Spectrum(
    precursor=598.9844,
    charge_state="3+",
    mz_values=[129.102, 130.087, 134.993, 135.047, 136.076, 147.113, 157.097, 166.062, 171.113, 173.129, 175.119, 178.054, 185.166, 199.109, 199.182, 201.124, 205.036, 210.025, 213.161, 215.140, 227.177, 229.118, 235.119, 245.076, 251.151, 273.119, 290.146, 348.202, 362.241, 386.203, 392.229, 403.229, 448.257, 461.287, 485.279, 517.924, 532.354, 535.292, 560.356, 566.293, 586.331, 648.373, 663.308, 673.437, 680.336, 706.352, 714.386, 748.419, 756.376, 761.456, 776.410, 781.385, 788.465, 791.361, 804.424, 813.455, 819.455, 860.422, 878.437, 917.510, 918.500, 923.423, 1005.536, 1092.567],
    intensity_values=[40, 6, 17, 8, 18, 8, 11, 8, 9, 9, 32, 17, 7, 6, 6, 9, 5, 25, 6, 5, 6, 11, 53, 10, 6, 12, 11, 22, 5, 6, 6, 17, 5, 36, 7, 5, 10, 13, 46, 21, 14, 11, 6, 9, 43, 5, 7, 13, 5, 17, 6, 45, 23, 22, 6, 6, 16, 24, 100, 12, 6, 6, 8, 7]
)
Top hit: PHLIVLDEPTNYLDR
Posterior probability: 60%
Close rivals: PHLLVLDEPTNYLDR 40%
Leucine and isoleucine cannot be told apart here.
Neutral mass: 1793.931 Da
Marked peaks for the first candidate: 878.437 = y7 | 235.119 = b2 | 560.356 = b5 | 781.385 = y6 | 680.336 = y5 | 461.287 = b4 | 175.119 = y1 | 860.422 = y7-H2O | 788.465 = b7 | 348.202 = b3 | 566.293 = y4 | 136.076 = imm Y | 403.229 = y3 | 917.510 = b8 | 273.119 = y2-NH3 | 229.118 = int(LD) | 290.146 = y2 | 245.076 = int(DE) | 171.113 = int(PT-CO) | 201.124 = int(LD-CO) | 673.437 = b6 | 185.166 = int(IV-CO) | 663.308 = y5-NH3 | 386.203 = y3-NH3 | 251.151 = int(HL) | 213.161 = int(IV) | 199.109 = int(PT) | 199.182 = int(LI-CO) | 227.177 = int(LI)

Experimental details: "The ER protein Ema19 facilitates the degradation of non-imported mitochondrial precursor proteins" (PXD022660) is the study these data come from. Organisms in this study: Chlamydomonas reinhardtii and Saccharomyces cerevisiae. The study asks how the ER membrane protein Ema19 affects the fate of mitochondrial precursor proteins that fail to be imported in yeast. Experimental condition: material: cell lysate; medium: full medium with 2% glucose; extract: GFP-Trap co-immunoprecipitation, on-bead tryptic digest. Cleaved with trypsin. Analysis was carried out on Q Exactive HF. Fragment peaks have been charge-reduced to 1+ wherever their charge could be determined.